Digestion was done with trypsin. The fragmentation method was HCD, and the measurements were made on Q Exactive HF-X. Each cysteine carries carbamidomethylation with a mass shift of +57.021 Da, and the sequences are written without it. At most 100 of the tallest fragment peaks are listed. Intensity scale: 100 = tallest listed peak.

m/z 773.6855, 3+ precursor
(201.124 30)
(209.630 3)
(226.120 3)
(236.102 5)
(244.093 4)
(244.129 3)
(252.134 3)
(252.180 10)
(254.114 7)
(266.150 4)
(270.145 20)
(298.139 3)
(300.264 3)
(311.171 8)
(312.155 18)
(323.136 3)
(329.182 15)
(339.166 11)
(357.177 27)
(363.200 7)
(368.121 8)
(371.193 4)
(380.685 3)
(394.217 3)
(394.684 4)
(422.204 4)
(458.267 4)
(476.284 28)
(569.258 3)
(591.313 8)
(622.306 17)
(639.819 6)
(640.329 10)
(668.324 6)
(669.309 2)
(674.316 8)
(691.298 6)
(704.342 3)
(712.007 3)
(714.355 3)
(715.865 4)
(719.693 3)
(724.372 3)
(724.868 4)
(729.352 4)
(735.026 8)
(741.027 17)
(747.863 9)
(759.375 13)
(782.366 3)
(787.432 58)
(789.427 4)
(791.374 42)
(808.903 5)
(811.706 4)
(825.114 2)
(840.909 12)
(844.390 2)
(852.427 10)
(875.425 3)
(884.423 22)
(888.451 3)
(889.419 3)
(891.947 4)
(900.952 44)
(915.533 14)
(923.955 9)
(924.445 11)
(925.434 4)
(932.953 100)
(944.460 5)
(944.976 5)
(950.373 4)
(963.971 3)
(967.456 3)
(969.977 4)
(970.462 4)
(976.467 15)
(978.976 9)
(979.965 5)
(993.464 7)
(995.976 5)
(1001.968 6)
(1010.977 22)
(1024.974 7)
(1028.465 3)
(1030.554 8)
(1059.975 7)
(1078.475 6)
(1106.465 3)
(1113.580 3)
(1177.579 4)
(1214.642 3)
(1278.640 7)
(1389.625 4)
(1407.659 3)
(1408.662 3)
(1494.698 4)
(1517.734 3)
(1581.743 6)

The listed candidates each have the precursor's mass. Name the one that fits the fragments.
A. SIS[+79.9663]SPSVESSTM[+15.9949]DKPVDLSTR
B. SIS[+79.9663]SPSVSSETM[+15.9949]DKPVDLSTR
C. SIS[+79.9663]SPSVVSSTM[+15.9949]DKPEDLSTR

B
Compare the matched b and y ions: 20 for A, 24 for B and 12 for C.

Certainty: 95%
Next best: SISS[+79.9663]PSVSSETM[+15.9949]DKPVDLSTR [5%]
Annotated peaks for the first candidate: 201.124 = b2, 244.129 = int. DK, 270.145 = b3-H3PO4, 312.155 = int. PVD, 357.177 = b4-H3PO4, 363.200 = y3, 368.121 = b3, 371.193 = int. SPSV, 394.217 = y7++, 458.267 = y8++, 476.284 = y4, 591.313 = y5, 639.819 = y11++, 640.329 = b7-H3PO4, 704.342 = y12++, 715.865 = y13-CH4SO++, 741.027 = prec-H3PO4+++, 747.863 = y13++, 759.375 = y14-CH4SO++, 782.366 = y14-H2O++, 787.432 = y7, 791.374 = y14++, 840.909 = y15++, 852.427 = y16-CH4SO++, 875.425 = y16-H2O++, 884.423 = y16++, 900.952 = y17-CH4SO++, 915.533 = y8, 923.955 = y17-H2O++, 924.445 = y17-NH3++, 932.953 = y17++, 967.456 = y18-H2O++, 976.467 = y18++, 1010.977 = y19-H3PO4++, 1030.554 = y9, 1059.975 = y19++, 1177.579 = y10, 1214.642 = y11-CH4SO, 1278.640 = y11, 1407.659 = y12, 1408.662 = y12 iso1, 1494.698 = y13, 1581.743 = y14